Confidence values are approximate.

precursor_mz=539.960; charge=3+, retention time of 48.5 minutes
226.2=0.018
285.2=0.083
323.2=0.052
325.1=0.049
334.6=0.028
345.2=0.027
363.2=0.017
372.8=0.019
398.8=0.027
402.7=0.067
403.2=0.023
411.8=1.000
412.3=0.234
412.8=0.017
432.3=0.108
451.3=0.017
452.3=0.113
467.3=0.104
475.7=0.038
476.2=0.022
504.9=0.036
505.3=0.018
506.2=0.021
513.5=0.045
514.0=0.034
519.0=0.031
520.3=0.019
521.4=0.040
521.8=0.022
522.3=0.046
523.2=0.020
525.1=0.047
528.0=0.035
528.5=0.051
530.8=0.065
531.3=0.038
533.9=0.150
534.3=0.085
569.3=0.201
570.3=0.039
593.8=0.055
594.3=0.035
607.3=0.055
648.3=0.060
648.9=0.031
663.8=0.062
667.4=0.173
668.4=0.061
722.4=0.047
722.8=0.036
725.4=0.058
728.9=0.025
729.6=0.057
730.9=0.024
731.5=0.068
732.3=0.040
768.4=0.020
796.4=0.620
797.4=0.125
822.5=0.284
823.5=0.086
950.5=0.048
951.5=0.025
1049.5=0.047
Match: [+304.2071]-FSQEPGVHSAVR [0.99]
Mods: a TMTpro tag on the N-terminus; Formula: C65[13C]7H113N19[15N]2O21; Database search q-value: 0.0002; From protein: Putative peptidase (KY5_5229c, A0A291QFF3)
Assignments: 285.2 [y5^2], 345.2 [y3], 411.8 [y8^2], 432.3 [y4], 452.3 [b1], 521.4 [b2-H2O], 534.3 [parent-H2O^3], 569.3 [y5], 570.3 [y5 iso1], 593.8 [b8^2], 667.4 [b3], 725.4 [y7], 796.4 [b4], 797.4 [b4 iso1], 822.5 [y8], 823.5 [y8 iso1], 950.5 [b6], 1049.5 [b7]

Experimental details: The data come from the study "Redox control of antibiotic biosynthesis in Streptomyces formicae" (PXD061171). The sample was taken from Streptomyces formicae. Digestion protease: trypsin. How were the spectra acquired? On Orbitrap Eclipse, using CID. The fragment scans are low resolution (about ±0.5 m/z).